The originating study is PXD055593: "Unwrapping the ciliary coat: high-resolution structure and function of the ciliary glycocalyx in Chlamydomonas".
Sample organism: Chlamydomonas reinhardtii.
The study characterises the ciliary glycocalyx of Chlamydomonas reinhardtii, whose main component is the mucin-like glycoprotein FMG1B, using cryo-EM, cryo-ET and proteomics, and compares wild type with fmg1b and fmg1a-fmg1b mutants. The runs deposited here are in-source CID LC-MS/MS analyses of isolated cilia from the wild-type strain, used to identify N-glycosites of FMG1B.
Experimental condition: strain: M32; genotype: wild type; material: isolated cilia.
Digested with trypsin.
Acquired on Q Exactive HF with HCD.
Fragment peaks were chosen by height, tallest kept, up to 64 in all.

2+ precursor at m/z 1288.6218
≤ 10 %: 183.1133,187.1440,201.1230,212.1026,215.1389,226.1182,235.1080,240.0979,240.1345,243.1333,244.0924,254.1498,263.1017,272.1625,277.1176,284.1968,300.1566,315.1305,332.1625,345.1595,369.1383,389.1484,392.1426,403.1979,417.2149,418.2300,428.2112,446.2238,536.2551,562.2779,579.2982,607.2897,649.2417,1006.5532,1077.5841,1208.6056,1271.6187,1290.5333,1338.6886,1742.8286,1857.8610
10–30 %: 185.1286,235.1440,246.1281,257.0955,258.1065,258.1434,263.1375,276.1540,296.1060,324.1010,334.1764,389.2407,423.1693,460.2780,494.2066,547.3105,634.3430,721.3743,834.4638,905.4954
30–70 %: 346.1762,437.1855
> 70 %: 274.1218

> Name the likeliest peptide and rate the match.
LC(+57.02)YVALDFEQEMATALSSSALEK (very high, 99%)

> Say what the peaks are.
274.1218 (b2), 437.1855 (b3), 423.1693 (internal C(+57.02)YV), 721.3743 (y7), 324.1010 (internal C(+57.02)Y), 296.1060 (internal C(+57.02)Y-CO), 263.1375 (internal YV), 235.1440 (internal YV-CO), 494.2066 (internal C(+57.02)YVA), 634.3430 (y6), 258.1434 (y2-H2O), 334.1764 (internal YVA), 834.4638 (y8), 246.1281 (a2), 389.2407 (y3), 276.1540 (y2), 905.4954 (y9), 185.1286 (internal AL), 547.3105 (y5), 460.2780 (y4), 1077.5841 (y11), 1006.5532 (y10), 300.1566 (internal ALD), 277.1176 (internal FE), 215.1389 (internal LE-CO), 607.2897 (b5), 243.1333 (internal LE), 235.1080 (internal DF-CO), 1208.6056 (y12), 254.1498 (internal ALS-H2O), 183.1133 (internal LS-H2O), 389.1484 (internal QEM), 536.2551 (b4), 579.2982 (a5), 284.1968 (internal VAL), 201.1230 (internal LS), 263.1017 (internal DF), 272.1625 (internal ALS)